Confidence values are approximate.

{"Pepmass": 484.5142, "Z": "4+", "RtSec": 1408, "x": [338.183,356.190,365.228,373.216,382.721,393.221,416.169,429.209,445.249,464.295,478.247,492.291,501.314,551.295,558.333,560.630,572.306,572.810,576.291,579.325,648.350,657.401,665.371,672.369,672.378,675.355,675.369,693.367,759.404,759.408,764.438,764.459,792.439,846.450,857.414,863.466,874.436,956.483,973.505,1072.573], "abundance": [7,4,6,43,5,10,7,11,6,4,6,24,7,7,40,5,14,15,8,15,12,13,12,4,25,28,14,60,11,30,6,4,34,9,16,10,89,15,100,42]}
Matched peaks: [(373.216, "y3 +PTR"), (501.314, "y4 +K"), (558.333, "y5 +G"), (672.378, "y6 +N"), (759.408, "y7 +S"), (874.436, "y8 +D"), (973.505, "y9 +V"), (1072.573, "y10 +V"), (572.306, "y11^2+ +A"), (560.630, "y16^3+"), (393.221, "b4"), (492.291, "b5 +V"), (579.325, "b6 +S"), (693.367, "b7 +N"), (792.439, "b8 +V"), (863.466, "b9 +A"), (356.190, "y3-NH3"), (857.414, "y8-NH3"), (429.209, "y8-NH3^2+"), (956.483, "y9-NH3"), (478.247, "y9-H2O^2+"), (675.355, "b7-H2O"), (338.183, "b7-H2O^2+"), (846.450, "b9-NH3"), (365.228, "a4"), (464.295, "a5"), (665.371, "a7"), (764.438, "a8"), (572.810, "y11^2+ iso1")]
Possible identities:
#1 AALHVSNVAVVDSNGKPTR: high
Modified residues: none
Monoisotopic mass: 1934.0334 Da
Precursor error: -2.9 ppm
Explained intensity: 88%
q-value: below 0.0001
Protein match: Large ribosomal subunit protein uL24 (rplX, B8H4E5)
Taxon: Caulobacter vibrioides
Specificity: one end was not made by the enzyme
Residues whose order the peaks leave open: A1-L3, P17-R19

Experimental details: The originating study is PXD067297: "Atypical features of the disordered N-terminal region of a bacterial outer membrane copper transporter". organism=Caulobacter vibrioides NA1000. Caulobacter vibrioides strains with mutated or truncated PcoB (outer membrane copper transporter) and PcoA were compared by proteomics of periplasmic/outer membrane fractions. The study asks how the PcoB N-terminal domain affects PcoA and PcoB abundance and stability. Sample details: strain: NA1000; medium: PYE. Cleaved with trypsin. The experiment used timsTOF Pro as its mass spectrometer.